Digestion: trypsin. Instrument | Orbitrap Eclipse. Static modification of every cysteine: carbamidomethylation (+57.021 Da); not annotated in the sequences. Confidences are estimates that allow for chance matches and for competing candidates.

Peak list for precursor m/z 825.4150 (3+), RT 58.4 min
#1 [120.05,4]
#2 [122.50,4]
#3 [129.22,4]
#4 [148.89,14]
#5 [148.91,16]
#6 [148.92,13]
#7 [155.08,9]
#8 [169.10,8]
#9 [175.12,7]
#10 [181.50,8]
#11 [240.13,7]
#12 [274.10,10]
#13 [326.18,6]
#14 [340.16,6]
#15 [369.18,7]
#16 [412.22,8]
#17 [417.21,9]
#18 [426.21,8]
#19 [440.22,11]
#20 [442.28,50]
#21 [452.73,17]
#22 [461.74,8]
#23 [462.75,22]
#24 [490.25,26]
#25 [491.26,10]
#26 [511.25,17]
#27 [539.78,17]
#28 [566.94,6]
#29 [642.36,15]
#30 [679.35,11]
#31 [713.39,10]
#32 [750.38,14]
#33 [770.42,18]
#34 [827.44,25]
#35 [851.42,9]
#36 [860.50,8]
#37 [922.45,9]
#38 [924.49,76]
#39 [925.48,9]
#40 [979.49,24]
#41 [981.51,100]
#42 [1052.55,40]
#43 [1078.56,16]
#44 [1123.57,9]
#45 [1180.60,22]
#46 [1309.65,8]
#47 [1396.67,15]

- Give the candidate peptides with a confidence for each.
  #1 APAEAAPAATAGVSEGAAGPGGAAEPLGR (near certain, 99%)

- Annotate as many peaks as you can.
  981.51 → y11
924.49 → y10
442.28 → y4
1052.55 → y12
827.44 → y9
979.49 → b12
1180.60 → y14
462.75 → y10^2
770.42 → y8
511.25 → b6
1078.56 → b13
642.36 → y6
1396.67 → y16
750.38 → b9
440.22 → b5
679.35 → b8
491.26 → y11^2
713.39 → y7
274.10 → internal SEG
851.42 → b10
922.45 → b11
155.08 → internal GP
169.10 → b2
412.22 → a5
1309.65 → y15
240.13 → b3
369.18 → b4
175.12 → y1

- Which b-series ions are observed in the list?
  b2, b3, b4, b5, b6, b8, b9, b10, b11, b12 and b13.

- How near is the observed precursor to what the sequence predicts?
  Theoretical m/z = 825.4139, thus error = +1.4 ppm.

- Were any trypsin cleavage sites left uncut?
  Zero.